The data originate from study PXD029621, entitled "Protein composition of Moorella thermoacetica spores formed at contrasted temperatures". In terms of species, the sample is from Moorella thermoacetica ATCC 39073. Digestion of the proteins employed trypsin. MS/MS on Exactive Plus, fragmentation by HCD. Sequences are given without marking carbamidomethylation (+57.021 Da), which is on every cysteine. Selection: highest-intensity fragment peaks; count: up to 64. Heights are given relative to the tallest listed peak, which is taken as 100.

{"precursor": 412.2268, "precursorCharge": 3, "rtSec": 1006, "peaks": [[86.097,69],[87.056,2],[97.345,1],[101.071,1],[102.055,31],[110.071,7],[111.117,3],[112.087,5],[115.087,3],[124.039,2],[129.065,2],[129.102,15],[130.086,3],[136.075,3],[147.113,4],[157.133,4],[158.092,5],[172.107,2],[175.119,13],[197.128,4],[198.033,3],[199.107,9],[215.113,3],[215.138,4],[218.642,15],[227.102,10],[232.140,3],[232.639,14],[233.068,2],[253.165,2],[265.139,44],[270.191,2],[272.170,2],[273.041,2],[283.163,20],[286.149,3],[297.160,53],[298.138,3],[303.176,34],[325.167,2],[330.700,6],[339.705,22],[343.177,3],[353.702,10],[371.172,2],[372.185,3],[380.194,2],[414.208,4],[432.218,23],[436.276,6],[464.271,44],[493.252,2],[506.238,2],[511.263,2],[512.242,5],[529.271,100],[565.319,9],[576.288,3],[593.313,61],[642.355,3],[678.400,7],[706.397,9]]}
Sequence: LRGHEIPEAGR, 0.99
Chemical formula: C52H87N19O16
Mass error: +0.6 ppm
Neutral mass: 1233.659 Da
Assigned peaks: 175.119 is y1 | 232.140 is y2 | 303.176 is y3 | 432.218 is y4 | 529.271 is y5 | 265.139 is y5++ | 642.355 is y6 | 270.191 is b2 | 464.271 is b4 | 232.639 is b4++ | 593.313 is b5 | 297.160 is b5++ | 706.397 is b6 | 353.702 is b6++ | 158.092 is y1-NH3 | 215.113 is y2-NH3 | 286.149 is y3-NH3 | 414.208 is y4-H2O | 511.263 is y5-H2O | 512.242 is y5-NH3 | 253.165 is b2-NH3 | 576.288 is b5-NH3 | 436.276 is a4 | 565.319 is a5 | 678.400 is a6 | 101.071 is internal AG-CO | 129.065 is internal AG | 199.107 is internal PE-CO | 227.102 is internal PE | 298.138 is internal PEA | 380.194 is internal HEI | 86.097 is Imm-L/I | 102.055 is Imm-E | 110.071 is Imm-H | 112.087 is Imm-R-NH3